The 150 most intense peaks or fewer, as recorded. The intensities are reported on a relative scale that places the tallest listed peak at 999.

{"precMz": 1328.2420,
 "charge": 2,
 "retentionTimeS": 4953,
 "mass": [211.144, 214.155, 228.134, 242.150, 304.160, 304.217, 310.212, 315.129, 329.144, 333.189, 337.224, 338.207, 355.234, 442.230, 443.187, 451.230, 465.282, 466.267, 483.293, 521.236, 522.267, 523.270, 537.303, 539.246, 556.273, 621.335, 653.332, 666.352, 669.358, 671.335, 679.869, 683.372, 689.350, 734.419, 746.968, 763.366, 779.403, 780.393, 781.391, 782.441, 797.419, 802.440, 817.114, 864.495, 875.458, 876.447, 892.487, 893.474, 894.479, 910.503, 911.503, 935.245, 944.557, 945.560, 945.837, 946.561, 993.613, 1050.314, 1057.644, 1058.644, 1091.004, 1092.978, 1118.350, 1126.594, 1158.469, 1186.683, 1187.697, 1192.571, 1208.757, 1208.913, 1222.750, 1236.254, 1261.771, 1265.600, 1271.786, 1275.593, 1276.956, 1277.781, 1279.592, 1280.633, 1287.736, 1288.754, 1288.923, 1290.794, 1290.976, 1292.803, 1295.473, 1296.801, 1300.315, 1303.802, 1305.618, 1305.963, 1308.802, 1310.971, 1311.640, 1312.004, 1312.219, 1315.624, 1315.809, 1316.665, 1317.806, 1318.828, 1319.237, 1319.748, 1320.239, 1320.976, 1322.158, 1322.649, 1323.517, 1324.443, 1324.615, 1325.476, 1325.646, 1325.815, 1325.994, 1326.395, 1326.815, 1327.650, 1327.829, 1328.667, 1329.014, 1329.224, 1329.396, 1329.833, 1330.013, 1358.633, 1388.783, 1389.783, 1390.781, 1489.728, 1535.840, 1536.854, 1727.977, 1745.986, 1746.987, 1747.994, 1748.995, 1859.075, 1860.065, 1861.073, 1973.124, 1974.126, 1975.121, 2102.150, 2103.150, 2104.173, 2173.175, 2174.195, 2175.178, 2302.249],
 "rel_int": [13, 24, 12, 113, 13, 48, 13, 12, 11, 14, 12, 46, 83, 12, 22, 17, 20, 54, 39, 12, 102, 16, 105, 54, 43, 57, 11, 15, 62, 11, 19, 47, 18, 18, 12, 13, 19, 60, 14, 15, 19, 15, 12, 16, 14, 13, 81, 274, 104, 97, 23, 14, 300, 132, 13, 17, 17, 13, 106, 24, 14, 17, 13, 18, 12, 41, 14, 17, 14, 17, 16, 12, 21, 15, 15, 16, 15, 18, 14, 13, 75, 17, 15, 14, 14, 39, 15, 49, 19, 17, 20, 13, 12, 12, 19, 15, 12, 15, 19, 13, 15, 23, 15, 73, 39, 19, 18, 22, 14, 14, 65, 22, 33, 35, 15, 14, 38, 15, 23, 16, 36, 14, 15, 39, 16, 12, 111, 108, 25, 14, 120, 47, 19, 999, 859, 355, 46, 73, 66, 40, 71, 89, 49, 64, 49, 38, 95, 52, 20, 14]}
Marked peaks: [(211.144, "internal LP"), (214.155, "a2+"), (228.134, "internal NL"), (242.150, "b2+"), (304.160, "y2+"), (315.129, "internal AEN"), (329.144, "internal QAE"), (337.224, "b3-H2O+"), (338.207, "b3-NH3+"), (355.234, "b3+"), (442.230, "internal LQAE"), (443.187, "internal QAEN"), (451.230, "y3+"), (465.282, "b4-H2O+"), (466.267, "b4-NH3+"), (483.293, "b4+"), (522.267, "y4+"), (523.270, "y4+ iso1"), (537.303, "b5-NH3+"), (621.335, "y5+"), (666.352, "b6-NH3+"), (683.372, "b6+"), (689.350, "internal PLFTTE"), (734.419, "y6+"), (779.403, "b7-H2O+"), (780.393, "b7-NH3+"), (781.391, "b7-NH3+ iso1"), (797.419, "b7+"), (864.495, "y15-H2O++"), (892.487, "b8-H2O+"), (893.474, "b8-NH3+"), (894.479, "b8-NH3+ iso1"), (910.503, "b8+"), (911.503, "b8+ iso1"), (944.557, "y8+"), (945.560, "y8+ iso1"), (946.561, "y8+ iso2"), (1057.644, "y9+"), (1058.644, "y9+ iso1"), (1186.683, "y10+"), (1287.736, "y11+"), (1319.237, "prec-H2O++"), (1388.783, "y12+"), (1389.783, "y12+ iso1"), (1390.781, "y12+ iso2"), (1535.840, "y13+"), (1536.854, "y13+ iso1"), (1727.977, "y15-H2O+"), (1745.986, "y15+"), (1746.987, "y15+ iso1"), (1747.994, "y15+ iso2"), (1748.995, "y15+ iso3"), (1859.075, "y16+"), (1860.065, "y16+ iso1"), (1861.073, "y16+ iso2"), (1973.124, "y17+"), (1974.126, "y17+ iso1"), (1975.121, "y17+ iso2"), (2102.150, "y18+"), (2103.150, "y18+ iso1"), (2173.175, "y19+"), (2174.195, "y19+ iso1")]
Assignment: QLLQAENLPLFTTEIPLLVAFER (confident, 99%)
PTMs: none
Calculated monoisotopic mass: 2654.4683 Da
Error: +0.4 ppm
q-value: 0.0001
Protein match: Slr0929 protein (slr0929, Q55501)
Location: 141-163
Protein's organism: Synechocystis sp.
Precursor neutral mass: 2654.469 Da
Order not fixed by the main ion series: Q1-L2, P9-L10, P16-L17, E22-R23

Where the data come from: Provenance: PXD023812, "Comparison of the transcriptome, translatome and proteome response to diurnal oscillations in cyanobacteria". Organism(s): Synechocystis sp. PCC 6803 substr. GT-I. Sample details: strain: PCC 6803 substrain GT-I; material: cells; medium: BG-11; setting: turbidostat photobioreactor, artificial day-night light regime, 7% CO2. Proteolysis: trypsin. How were the spectra acquired? On Q Exactive HF, using HCD.